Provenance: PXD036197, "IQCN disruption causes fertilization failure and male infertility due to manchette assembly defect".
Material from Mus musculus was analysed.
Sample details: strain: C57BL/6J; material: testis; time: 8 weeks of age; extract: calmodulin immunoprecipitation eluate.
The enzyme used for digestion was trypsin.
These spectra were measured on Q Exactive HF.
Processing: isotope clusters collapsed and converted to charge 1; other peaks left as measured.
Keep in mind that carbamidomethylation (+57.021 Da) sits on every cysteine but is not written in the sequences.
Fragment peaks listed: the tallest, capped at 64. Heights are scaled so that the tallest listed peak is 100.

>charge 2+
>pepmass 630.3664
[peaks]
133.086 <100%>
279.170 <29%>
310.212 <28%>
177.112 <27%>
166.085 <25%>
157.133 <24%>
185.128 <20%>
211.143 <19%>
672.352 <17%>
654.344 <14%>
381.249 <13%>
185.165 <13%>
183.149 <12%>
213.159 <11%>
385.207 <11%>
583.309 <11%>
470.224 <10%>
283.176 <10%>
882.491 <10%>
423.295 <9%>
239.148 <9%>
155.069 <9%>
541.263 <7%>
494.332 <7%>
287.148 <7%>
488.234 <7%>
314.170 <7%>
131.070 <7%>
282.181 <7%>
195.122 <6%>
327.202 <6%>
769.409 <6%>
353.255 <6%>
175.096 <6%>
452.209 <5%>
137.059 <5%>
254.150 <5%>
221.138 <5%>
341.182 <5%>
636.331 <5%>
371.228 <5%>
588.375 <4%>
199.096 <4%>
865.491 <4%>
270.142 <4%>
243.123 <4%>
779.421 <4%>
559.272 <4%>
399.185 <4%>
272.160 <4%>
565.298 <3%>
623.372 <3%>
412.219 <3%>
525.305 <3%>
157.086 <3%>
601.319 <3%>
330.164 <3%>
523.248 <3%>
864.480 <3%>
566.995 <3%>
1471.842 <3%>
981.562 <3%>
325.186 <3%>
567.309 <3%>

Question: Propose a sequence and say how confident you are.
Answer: ALESSIAPIVIF
Confidence: very strong
Not ruled out: none

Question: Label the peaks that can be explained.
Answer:
157.13 → a2
166.09 → y1
185.13 → b2
254.15 → internal SIA-H2O
272.16 → internal SIA
279.17 → y2
282.18 → internal IAP
310.21 → internal PIV
314.17 → b3
330.16 → internal LES
381.25 → internal APIV
423.30 → internal PIVI
470.22 → b5-H2O
488.23 → b5
583.31 → b6-H2O
588.38 → y5
601.32 → b6
654.34 → b7-H2O
672.35 → b7
769.41 → b8
864.48 → b9-H2O
882.49 → b9
981.56 → b10

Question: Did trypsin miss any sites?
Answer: Zero.